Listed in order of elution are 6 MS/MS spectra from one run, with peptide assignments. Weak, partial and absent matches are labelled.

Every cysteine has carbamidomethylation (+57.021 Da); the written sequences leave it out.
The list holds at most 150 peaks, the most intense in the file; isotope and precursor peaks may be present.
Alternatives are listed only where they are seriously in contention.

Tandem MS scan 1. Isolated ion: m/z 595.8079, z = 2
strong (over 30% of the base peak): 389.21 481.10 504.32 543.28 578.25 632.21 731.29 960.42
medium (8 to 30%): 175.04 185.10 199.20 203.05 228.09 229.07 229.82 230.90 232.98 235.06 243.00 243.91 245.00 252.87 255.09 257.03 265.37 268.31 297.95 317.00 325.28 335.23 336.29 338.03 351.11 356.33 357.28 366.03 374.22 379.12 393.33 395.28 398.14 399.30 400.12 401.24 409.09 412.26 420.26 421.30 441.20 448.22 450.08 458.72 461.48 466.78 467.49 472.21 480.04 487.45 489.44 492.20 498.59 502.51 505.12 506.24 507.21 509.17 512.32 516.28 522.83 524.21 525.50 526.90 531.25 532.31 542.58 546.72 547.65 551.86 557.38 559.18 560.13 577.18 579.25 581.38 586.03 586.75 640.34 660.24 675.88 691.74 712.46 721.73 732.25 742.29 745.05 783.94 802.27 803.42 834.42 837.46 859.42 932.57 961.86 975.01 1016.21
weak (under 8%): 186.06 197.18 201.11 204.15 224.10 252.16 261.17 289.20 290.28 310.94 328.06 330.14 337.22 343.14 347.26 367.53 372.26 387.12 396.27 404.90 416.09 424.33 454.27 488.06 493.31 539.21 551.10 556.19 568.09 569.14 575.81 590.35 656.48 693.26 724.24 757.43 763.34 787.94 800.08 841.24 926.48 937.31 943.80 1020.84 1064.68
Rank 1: EDKSAEGVSIR
How sure: uncertain, 55%
Peak annotations:
ion	m/z
y1	175.04
y5 or b5	531.25
precursor-H2O²⁺	586.75
b6 or y6	660.24
y7	731.29
y7+i	732.25

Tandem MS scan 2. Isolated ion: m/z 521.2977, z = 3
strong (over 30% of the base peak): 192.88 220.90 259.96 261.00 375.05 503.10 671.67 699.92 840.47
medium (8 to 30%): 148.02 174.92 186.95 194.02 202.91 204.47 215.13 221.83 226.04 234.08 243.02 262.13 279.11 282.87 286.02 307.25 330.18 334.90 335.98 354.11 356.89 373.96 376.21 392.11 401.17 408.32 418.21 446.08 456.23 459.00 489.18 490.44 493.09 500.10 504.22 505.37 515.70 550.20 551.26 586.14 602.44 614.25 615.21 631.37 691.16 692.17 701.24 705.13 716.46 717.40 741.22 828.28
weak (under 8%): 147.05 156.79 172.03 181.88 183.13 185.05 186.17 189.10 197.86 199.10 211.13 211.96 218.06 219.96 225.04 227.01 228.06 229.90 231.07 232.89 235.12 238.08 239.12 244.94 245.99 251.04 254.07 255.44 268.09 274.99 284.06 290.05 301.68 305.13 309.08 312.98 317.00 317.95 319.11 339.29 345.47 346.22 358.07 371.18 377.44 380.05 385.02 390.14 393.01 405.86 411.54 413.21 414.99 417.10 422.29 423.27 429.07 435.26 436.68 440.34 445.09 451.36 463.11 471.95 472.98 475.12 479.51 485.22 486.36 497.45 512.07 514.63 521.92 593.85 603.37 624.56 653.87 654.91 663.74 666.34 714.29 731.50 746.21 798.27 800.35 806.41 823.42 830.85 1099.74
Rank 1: YGNGAAGGVVNIITKK
How sure: secure, 99%
Chemical formula: C69H116N20O21; Protein: Ferrienterobactin receptor (fepA, P05825)
Peak annotations:
ion	m/z
y1	147.05
a2	192.88
b2-H2O	202.91
b2	220.90
y2	274.99
b3	334.90
b4-H2O or b9²⁺	373.96
b4-NH3	375.05
b4	392.11
y7²⁺	408.32
b5-NH3	446.08
b5	463.11
y4	489.18
y11²⁺	550.20
y12²⁺	586.14
y5	602.44
y5+i	603.37
y13²⁺	614.25
y14²⁺	671.67
y15²⁺	699.92
y6	716.46
y6+i	717.40
b10-H2O	828.28

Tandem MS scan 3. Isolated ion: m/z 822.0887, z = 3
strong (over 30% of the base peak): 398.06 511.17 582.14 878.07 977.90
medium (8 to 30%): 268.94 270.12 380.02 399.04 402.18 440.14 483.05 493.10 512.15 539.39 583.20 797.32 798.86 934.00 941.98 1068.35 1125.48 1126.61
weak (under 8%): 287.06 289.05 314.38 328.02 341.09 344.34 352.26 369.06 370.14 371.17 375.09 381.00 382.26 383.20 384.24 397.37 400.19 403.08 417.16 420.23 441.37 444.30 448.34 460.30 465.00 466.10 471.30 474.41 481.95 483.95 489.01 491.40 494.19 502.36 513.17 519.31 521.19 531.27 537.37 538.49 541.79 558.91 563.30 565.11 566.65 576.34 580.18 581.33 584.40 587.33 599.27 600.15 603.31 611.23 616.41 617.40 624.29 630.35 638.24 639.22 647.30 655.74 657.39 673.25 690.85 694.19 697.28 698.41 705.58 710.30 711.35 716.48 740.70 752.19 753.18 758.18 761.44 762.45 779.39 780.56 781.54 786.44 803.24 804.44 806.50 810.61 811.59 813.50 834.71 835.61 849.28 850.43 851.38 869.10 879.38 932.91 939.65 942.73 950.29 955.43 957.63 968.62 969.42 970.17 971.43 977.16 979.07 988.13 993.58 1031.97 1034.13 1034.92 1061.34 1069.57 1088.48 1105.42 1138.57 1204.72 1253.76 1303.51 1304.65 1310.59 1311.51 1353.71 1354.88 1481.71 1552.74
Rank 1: [Gln->pyro-Glu]-QASQLAQSASDTAQHGGKVVDGVVK
How sure: probable, 90%
Chemical formula: C103H170N32O38; Protein: Methyl-accepting chemotaxis protein II (tar, P07017)
Peak annotations:
ion	m/z
b3	270.12
b4-H2O	380.02
b4-H2O+i	381.00
b4	398.06
b4+i	399.04
y4	402.18
y4+i	403.08
b5-H2O	493.10
b5	511.17
b5+i	512.15
b6	582.14
b6+i	583.20
y6-NH3	599.27
b7	710.30
b7+i	711.35
b8	797.32
y16²⁺	798.86
y18²⁺	878.07
y19²⁺	941.98
b10	955.43
y20²⁺	977.90

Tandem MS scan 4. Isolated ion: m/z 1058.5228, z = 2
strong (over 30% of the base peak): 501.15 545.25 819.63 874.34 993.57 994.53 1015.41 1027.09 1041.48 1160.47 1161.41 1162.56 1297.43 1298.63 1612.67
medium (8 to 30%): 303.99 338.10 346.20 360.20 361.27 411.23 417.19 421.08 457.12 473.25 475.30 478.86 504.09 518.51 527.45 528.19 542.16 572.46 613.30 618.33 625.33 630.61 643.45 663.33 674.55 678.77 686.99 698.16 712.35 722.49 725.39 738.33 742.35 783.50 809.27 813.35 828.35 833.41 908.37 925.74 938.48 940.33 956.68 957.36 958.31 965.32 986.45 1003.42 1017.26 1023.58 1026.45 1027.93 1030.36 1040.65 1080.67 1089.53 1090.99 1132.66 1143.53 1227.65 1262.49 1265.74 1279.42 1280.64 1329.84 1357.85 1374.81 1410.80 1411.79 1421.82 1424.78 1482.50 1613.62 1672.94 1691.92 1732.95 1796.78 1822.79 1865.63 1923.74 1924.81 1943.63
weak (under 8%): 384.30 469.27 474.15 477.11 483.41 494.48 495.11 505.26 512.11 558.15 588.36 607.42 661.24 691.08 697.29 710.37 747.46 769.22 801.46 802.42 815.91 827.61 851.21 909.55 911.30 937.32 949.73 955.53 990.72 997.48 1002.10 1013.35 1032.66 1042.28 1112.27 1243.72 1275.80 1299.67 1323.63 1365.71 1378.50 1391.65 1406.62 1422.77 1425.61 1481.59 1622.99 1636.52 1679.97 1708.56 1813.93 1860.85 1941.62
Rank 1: M[Oxidation]NELMALHTGQSLEQIER
How sure: probable, 95%
Chemical formula: C87H146N26O31S2; Protein: ATP-dependent Clp protease proteolytic subunit (clpP, P0A6G9)
Peak annotations:
ion	m/z
y2	303.99
y3	417.19
b4	504.09
b4+i	505.26
y4-NH3	528.19
y4	545.25
y6-H2O	769.22
b7-NH3	802.42
y7	874.34
y10-NH3	1143.53
y10	1160.47
y11	1297.43
y11+i	1298.63
y12	1410.80
y12+i	1411.79
y13	1481.59
y14	1612.67
y14+i	1613.62
b17-H2O	1923.74
b17	1941.62

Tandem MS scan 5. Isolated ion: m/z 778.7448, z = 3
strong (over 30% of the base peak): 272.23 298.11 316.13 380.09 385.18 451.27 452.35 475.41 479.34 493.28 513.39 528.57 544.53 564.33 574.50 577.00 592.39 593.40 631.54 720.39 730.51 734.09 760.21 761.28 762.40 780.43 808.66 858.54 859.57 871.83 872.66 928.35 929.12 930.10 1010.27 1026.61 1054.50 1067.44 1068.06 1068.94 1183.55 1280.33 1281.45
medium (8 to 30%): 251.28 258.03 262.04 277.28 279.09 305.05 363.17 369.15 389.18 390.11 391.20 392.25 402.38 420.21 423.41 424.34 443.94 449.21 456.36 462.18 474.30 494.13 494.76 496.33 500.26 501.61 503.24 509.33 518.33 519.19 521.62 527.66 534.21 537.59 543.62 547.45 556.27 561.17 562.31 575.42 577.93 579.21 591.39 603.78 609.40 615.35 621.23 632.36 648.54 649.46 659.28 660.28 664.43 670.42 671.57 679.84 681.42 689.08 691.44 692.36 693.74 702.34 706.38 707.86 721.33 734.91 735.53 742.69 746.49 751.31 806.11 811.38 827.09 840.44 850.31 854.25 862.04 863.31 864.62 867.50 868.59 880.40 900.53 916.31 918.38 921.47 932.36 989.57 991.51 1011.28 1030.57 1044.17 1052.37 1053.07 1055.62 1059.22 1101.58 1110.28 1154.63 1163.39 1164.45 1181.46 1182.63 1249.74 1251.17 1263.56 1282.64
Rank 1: VTDYLQM[Oxidation]GQEVPVKVLEVDR
How sure: secure, 99%
Chemical formula: C102H168N26O34S; Protein: Polyribonucleotide nucleotidyltransferase (pnp, Q8X9M3)
Peak annotations:
ion	m/z
b3	316.13
y3	389.18
b4	479.34
y4	518.33
b10²⁺	591.39
b5	592.39
y5	631.54
y5+i	632.36
b6	720.39
b6+i	721.33
y6	730.51
y7	858.54
b7	867.50
b7+i	868.59
y17²⁺	1010.27
y9	1054.50
y9+i	1055.62
y18²⁺	1067.44
b10	1181.46

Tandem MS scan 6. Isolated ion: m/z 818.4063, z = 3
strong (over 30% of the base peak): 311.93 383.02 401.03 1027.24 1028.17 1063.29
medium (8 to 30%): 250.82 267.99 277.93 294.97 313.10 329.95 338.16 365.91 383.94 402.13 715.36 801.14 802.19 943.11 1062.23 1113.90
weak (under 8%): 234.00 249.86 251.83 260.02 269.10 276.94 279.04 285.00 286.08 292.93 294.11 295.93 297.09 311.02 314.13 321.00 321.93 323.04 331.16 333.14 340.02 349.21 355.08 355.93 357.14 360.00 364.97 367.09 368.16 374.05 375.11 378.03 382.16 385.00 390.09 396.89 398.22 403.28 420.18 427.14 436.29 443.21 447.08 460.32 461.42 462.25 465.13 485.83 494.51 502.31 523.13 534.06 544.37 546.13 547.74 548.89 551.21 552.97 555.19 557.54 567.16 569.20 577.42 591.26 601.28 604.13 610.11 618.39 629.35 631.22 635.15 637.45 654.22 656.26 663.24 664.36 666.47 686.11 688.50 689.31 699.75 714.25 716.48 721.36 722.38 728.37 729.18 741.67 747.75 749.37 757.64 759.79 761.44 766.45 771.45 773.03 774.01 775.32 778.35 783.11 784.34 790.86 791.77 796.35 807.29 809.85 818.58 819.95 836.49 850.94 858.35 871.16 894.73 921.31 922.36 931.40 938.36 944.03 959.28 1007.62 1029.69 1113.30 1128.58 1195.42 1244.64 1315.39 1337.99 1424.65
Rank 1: NNTAPAPWTYDNIAYMKNQLK
How sure: secure, 99%
Chemical formula: C110H165N29O33S; Protein: Leucine--tRNA ligase (leuS, Q8XBN8)
Peak annotations:
ion	m/z
b3	329.95
b4	401.03
b4+i	402.13
y4	502.31
b6	569.20
b7	666.47
y6	761.44
y13²⁺	801.14
y15²⁺	943.11
y17²⁺	1027.24

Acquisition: Biological source: Escherichia coli. Recorded for this sample: material: cells. For digestion, trypsin was used. Measured on LTQ Orbitrap Elite (CID). Fragment masses are of low resolution, good to about 0.5 m/z.